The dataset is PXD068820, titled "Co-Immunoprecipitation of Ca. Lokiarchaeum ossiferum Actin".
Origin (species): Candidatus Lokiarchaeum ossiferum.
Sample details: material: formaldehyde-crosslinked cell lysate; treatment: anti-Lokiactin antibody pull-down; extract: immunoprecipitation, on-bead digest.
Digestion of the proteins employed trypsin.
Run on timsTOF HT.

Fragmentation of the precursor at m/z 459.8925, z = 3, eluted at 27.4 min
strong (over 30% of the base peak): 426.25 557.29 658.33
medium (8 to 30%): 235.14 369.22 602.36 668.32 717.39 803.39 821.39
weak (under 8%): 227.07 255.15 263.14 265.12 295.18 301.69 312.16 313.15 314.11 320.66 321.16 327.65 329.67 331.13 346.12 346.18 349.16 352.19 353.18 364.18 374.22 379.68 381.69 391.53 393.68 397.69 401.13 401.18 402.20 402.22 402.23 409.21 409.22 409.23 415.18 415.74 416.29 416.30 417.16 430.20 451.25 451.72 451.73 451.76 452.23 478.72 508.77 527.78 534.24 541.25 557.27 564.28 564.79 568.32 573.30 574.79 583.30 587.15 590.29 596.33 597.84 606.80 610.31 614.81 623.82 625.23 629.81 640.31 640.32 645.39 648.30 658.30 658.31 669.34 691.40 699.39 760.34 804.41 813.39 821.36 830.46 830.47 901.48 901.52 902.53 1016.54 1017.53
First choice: MTEDAIDGERLK
Posterior probability: 99%
Chemical formula: C56H96N16O22S; Calculated mass: 1376.6606 Da; Mass error: -3.6 ppm; Source protein: Complement C3 (C3, Q2UVX4); Position in protein: 989-1000; Organism: Bos taurus; Order not shown by the fragments: G8-E9, R10-K12
Fragment ions: y3 = 416.30 | y5 = 602.36 | y5²⁺ = 301.69 | y6 = 717.39 | y7 = 830.47 | y7²⁺ = 415.74 | y8 = 901.52 | y8²⁺ = 451.25 | y9 = 1016.54 | y9²⁺ = 508.77 | y10²⁺ = 573.30 | y11²⁺ = 623.82 | y6-H2O = 699.39 | y10-H2O²⁺ = 564.28 | y10-NH3²⁺ = 564.79 | y11-H2O²⁺ = 614.81